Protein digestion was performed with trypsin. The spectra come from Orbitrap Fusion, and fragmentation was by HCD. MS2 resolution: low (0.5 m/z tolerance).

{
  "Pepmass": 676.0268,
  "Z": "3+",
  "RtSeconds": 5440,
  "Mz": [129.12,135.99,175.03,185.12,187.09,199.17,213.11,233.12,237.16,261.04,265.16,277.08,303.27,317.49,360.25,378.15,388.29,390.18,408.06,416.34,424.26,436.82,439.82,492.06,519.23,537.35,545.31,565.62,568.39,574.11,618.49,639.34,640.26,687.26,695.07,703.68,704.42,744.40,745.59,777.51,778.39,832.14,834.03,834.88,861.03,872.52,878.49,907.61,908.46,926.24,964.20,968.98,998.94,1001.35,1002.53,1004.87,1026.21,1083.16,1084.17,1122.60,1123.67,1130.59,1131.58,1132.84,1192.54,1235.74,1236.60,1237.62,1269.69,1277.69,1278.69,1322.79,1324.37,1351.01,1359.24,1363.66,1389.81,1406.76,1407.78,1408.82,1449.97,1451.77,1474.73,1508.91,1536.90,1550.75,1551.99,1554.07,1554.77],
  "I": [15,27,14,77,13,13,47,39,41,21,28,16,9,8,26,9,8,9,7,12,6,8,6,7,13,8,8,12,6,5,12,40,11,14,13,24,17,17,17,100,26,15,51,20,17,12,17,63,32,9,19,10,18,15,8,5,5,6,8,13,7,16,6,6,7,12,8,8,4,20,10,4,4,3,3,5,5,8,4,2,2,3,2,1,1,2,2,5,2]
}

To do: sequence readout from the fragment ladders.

The 3+ precursor ion, m/z 676.0268, has neutral mass 2025.059 Da.

y ladder (C-terminus first), start = water + proton (19.018):
y1 175.03: +156.01 = R
y2 303.27: +128.24 = K/Q
y3 416.34: +113.07 = L/I
y4 545.31: +128.97 = E
y6 744.40: +199.09 = a gap, perhaps A + K/Q
y7 872.52: +128.12 = K/Q
y9 1130.59: +258.07 = perhaps E + E
y10 1277.69: +147.10 = F
y11 1406.76: +129.07 = E
Final y -> MH+: 619.31 = an unresolved gap

b-ion series, N-terminus onward, starting at 1.007 (a proton):
b2 213.11: +212.10 = a gap, perhaps D + P, or L/I + V
b3 360.25: +147.14 = F

b 360.25 plus y 1406.76 differs from the neutral mass plus two protons by 260.06 = a gap, perhaps E + M, or F + L/I, or L/I + M(+15.99), or P + Y

Putting the steps together: [212.10 Da]F[260.06 Da]EF[258.07 Da](K/Q)[199.09 Da]EL(K/Q)R. This is not a full sequence. L stands for leucine or isoleucine, which have the same mass.

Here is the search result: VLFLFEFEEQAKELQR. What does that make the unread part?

VL accounts for the 212.10 gap (calc. 212.152).
LF accounts for the 260.06 gap (calc. 260.152).
EE accounts for the 258.07 gap (calc. 258.085).
AK accounts for the 199.09 gap (calc. 199.132).
Whole peptide: calculated 2025.057 Da, measured 2025.059.

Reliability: very strong
Peak identities: [(175.03, "y1"), (185.12, "a2"), (213.11, "b2"), (237.16, "b4++"), (303.27, "y2"), (360.25, "b3"), (416.34, "y3"), (436.82, "y7++"), (545.31, "y4"), (565.62, "y9++"), (639.34, "y10++"), (695.07, "y11-H2O++"), (703.68, "y11++"), (744.40, "y6"), (777.51, "y12++"), (834.03, "y13++"), (872.52, "y7"), (878.49, "b7-H2O"), (907.61, "y14++"), (964.20, "y15++"), (1130.59, "y9"), (1131.58, "y9 isotope"), (1277.69, "y10"), (1278.69, "y10 isotope"), (1406.76, "y11"), (1407.78, "y11 isotope")]